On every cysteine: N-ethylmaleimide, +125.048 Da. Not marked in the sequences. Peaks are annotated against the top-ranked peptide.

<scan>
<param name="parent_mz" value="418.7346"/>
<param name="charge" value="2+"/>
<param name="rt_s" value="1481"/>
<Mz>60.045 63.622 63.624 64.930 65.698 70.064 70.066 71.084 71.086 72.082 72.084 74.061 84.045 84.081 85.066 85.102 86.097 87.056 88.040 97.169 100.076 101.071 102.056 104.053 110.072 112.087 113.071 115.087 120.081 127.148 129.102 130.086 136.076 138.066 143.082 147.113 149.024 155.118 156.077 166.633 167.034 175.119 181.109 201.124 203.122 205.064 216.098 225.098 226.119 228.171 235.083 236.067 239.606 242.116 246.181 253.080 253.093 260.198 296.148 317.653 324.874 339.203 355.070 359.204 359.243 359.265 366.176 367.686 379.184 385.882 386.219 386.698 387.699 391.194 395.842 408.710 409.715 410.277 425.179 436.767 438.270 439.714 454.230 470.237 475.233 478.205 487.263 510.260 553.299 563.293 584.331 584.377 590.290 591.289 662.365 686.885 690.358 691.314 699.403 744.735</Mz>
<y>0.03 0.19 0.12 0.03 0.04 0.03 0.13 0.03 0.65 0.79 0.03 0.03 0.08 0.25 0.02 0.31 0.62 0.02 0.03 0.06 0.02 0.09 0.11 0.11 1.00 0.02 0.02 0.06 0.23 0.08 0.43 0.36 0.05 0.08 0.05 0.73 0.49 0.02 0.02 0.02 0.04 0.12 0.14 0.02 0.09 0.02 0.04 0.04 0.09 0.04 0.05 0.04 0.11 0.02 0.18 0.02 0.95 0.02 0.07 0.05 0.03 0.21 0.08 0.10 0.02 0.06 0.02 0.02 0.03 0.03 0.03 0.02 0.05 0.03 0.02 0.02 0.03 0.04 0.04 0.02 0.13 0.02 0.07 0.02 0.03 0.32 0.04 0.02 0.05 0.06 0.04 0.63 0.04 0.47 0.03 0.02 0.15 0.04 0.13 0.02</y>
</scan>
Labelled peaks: 110.072 imm H, 253.093 b(2), 72.082 imm V, 147.113 y(1), 584.377 y(5), 86.097 imm L/I, 591.289 b(5), 129.102 y(1)-H2O, 130.086 y(1)-NH3, 478.205 b(4), 84.081 imm K-NH3, 339.203 internal PQL, 246.181 y(2), 690.358 b(6), 699.403 y(6), 70.066 imm P, 438.270 internal PQLV, 239.606 b(4)(2+), 226.119 internal PQ, 101.071 imm Q, 84.045 imm Q-NH3, 296.148 b(5)(2+), 454.230 internal DPQL, 563.293 a(5), 359.265 y(3), 235.083 b(2)-H2O, 228.171 y(2)-H2O, 225.098 a(2), 88.040 imm D, 662.365 a(6)
Possible sequences: {"HDPQLVK": 0.98}
Molecular formula: C37H61N11O11
Precursor error: -0.7 ppm
Intensity explained: 64%
Backbone bonds with an ion: 5 of 6
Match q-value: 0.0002
Protein: Protein mini spindles (msps, Q9VEZ3)
Residues: 1597-1603
Taxon: Drosophila melanogaster
Neutral mass: 835.455 Da
Residues whose order the peaks leave open: P3-Q4

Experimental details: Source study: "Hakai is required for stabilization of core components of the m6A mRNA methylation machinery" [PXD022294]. organism=Drosophila melanogaster. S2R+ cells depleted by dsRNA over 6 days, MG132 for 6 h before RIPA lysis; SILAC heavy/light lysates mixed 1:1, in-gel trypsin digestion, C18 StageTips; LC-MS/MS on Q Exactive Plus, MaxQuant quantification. Conditions of this sample: strain: S2R+; material: cells; genotype: control knockdown (lacZ dsRNA). The protease used was trypsin. The fragmentation method was HCD, and the measurements were made on Q Exactive Plus.